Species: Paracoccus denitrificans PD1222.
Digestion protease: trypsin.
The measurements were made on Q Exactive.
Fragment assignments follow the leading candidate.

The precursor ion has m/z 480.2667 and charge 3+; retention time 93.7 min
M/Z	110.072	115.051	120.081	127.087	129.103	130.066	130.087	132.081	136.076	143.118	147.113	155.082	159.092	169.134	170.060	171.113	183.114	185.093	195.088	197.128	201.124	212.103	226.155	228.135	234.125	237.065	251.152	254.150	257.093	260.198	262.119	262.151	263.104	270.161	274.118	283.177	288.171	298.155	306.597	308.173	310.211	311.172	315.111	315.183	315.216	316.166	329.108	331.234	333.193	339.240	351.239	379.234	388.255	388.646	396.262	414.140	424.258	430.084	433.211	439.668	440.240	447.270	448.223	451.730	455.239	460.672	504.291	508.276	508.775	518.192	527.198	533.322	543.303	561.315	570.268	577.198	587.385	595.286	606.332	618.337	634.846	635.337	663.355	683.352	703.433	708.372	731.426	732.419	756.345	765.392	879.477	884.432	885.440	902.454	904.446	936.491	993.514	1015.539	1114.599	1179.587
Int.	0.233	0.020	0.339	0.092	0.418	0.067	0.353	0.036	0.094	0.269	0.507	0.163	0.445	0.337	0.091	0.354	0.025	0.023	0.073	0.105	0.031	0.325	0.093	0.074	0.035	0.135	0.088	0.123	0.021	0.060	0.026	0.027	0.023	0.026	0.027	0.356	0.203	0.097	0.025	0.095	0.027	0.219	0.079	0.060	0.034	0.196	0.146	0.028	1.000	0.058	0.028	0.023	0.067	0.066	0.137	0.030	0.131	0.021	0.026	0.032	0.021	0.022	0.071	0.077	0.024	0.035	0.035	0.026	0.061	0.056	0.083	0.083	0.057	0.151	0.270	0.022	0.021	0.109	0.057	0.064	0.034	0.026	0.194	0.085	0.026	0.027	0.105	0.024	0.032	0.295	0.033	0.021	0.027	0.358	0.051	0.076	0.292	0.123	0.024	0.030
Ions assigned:
147.113 y1
333.193 y2
448.223 y3
595.286 y4
708.372 y5
765.392 y6
902.454 y7
451.730 y7 2+
1015.539 y8
508.276 y8 2+
1114.599 y9
606.332 y10 2+
634.846 y11 2+
663.355 y12 2+
171.113 b2
228.135 b3
424.258 b5
731.426 b8
129.103 y1-H2O
130.087 y1-NH3
315.183 y2-H2O
316.166 y2-NH3
884.432 y7-H2O
143.118 a2
396.262 a5
115.051 internal-GG
127.087 internal-GP-CO
155.082 internal-GP
169.134 internal-PV-CO
195.088 internal-HG
197.128 internal-PV
212.103 internal-GGP
251.152 internal-LH
254.150 internal-GPV
263.104 internal-FD
308.173 internal-LHG
310.211 internal-PVL
311.172 internal-GGPV
433.211 internal-GIFD
447.270 internal-PVLH
455.239 internal-HGIF
504.291 internal-PVLHG
110.072 immonium H
120.081 immonium F
159.092 immonium W
Hits:
1. LGGPVLHGIFDWK: 0.99
Modifications: none
Monoisotopic mass: 1437.7769 Da
Precursor mass error: +1.0 ppm
Share of listed intensity explained: 68%
Cleavages seen: 12 of 12
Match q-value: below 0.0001
Source protein: 2-methylcitrate dehydratase (Pden_1348, A1B1Q8)
Position in protein: 495-507
Precursor neutral mass: 1437.778 Da